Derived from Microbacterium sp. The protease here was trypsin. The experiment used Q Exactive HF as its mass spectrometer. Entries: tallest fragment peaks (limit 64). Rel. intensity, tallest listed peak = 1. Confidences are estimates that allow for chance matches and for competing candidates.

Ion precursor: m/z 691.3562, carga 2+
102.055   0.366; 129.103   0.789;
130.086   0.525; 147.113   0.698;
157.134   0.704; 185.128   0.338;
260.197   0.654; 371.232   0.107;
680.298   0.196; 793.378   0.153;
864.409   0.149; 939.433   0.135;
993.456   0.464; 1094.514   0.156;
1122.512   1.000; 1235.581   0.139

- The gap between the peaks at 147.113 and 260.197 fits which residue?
  A residue mass of 113.084, that of leucine or isoleucine (L/I), matches the observed gap of 113.084.

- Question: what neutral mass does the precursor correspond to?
  1380.698 Da, obtained as 2 × (m/z − 1.00728).

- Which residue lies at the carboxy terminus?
  K, lysine.

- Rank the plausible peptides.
  ASSRYDIAEELK [90%]

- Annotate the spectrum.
  147.113 [y1], 260.197 [y2], 680.298 [b6], 793.378 [b7], 864.409 [b8], 993.456 [b9], 1122.512 [b10], 1235.581 [b11], 129.103 [y1-18], 130.086 [y1-17], 371.232 [y3-18], 157.134 [int. IA-28], 185.128 [int. IA], 102.055 [imm. E]

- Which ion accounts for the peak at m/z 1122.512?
  The signal at m/z 1122.512 corresponds to b10, namely the first 10 residues (ASSRYDIAEE), charge 1+.

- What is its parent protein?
  Alanine dehydrogenase (ald, A0AAJ5V9D9, Microbacterium maritypicum), residues 219 to 230; the same sequence is also encoded elsewhere (other genes: 1).